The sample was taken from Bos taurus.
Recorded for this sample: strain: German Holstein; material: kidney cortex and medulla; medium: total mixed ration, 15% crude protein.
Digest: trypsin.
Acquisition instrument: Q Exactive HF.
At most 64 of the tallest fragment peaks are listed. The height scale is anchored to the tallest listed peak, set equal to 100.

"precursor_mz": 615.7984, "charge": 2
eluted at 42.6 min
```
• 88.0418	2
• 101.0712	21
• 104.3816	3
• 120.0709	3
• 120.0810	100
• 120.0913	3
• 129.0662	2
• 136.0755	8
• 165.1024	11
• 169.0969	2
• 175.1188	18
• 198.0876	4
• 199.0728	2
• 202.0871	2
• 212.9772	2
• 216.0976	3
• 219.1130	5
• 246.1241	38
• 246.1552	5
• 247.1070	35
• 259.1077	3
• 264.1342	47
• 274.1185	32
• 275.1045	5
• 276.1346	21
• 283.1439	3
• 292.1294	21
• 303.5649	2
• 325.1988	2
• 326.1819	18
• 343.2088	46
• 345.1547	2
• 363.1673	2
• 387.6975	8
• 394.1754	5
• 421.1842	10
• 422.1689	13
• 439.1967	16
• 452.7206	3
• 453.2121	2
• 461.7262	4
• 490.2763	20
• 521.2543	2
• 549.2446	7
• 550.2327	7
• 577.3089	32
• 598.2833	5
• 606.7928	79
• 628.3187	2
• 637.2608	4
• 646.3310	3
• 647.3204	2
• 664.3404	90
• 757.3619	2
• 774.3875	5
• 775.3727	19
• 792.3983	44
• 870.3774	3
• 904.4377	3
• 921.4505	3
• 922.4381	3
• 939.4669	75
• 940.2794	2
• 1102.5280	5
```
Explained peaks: 175.1188 -> y1 +R | 246.1552 -> y2 +A | 343.2088 -> y3 +P | 490.2763 -> y4 +F | 577.3089 -> y5 +S | 664.3404 -> y6 +S | 792.3983 -> y7 +Q | 939.4669 -> y8 +F | 1102.5280 -> y9 +Y | 292.1294 -> b2 +QY | 439.1967 -> b3 +F | 325.1988 -> y3-H2O | 326.1819 -> y3-NH3 | 646.3310 -> y6-H2O | 647.3204 -> y6-NH3 | 774.3875 -> y7-H2O | 775.3727 -> y7-NH3 | 387.6975 -> y7-H2O²⁺ | 921.4505 -> y8-H2O | 922.4381 -> y8-NH3 | 461.7262 -> y8-NH3²⁺ | 274.1185 -> b2-H2O | 275.1045 -> b2-NH3 | 421.1842 -> b3-H2O | 422.1689 -> b3-NH3 | 549.2446 -> b4-H2O | 550.2327 -> b4-NH3 | 637.2608 -> b5-NH3 | 870.3774 -> b7-H2O | 101.0712 -> a1 | 264.1342 -> a2 | 606.7928 -> prec-H2O²⁺ | 169.0969 -> internal PA | 198.0876 -> internal QS-H2O | 216.0976 -> internal QS | 276.1346 -> internal FQ | 345.1547 -> internal FQS-H2O | 363.1673 -> internal FQS | 120.0810 -> F immonium | 136.0755 -> Y immonium
Candidates, best first:
  QYFQSSFPAR, probability 99%
Molecular formula: C57H79N15O16 | Calculated mass: 1229.5829 Da | Precursor error: -0.5 ppm | Bonds covered: 9 of 9 | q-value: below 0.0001 | From protein: 2-iminobutanoate/2-iminopropanoate deaminase (RIDA, Q3T114) | Position in protein: 98-107 | Taxon: Bos taurus | Neutral mass: 1229.582 Da | Residues the ladder does not order: none